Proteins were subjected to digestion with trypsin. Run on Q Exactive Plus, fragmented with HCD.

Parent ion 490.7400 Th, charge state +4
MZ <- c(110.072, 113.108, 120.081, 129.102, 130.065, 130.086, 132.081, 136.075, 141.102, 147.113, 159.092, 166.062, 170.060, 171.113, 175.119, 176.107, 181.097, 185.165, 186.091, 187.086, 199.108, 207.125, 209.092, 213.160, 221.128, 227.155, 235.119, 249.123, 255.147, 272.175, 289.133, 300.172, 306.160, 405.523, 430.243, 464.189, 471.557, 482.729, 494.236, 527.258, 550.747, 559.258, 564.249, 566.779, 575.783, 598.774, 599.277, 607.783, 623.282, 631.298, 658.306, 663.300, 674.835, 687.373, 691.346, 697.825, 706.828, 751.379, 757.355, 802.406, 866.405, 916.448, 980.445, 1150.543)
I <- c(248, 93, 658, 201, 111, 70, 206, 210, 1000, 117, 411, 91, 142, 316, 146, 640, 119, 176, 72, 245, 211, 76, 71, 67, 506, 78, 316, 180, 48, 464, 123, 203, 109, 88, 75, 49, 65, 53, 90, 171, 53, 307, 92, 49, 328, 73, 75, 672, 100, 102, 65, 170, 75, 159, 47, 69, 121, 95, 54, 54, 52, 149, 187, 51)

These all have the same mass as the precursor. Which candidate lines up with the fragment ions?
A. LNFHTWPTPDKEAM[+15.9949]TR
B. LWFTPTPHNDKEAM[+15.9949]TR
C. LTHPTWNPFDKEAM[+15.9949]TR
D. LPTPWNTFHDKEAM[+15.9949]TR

B, peptide LWFTPTPHNDKEAM[+15.9949]TR. Count of matched b and y ions: 5 for A, 14 for B, 5 for C and 6 for D.

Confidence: 0.99
Labelled peaks: 110.072 [imm H]; 120.081 [imm F]; 159.092 [imm W]; 175.119 [y1]; 272.175 [a2]; 300.172 [b2]; 405.523 [y10+++]; 430.243 [y4-CH4SO]; 464.189 [internal PHND]; 471.557 [y12+++]; 494.236 [y4]; 527.258 [y9-CH4SO++]; 550.747 [y9-NH3++]; 559.258 [y9++]; 575.783 [y10-CH4SO++]; 598.774 [y10-H2O++]; 599.277 [y10-H2O++ iso1]; 607.783 [y10++]; 623.282 [y5]; 658.306 [y11++]; 674.835 [y12-CH4SO++]; 687.373 [y6-CH4SO]; 697.825 [y12-H2O++]; 706.828 [y12++]; 751.379 [y6]; 757.355 [y13++]; 802.406 [y7-CH4SO]; 866.405 [y7]; 916.448 [y8-CH4SO]; 980.445 [y8]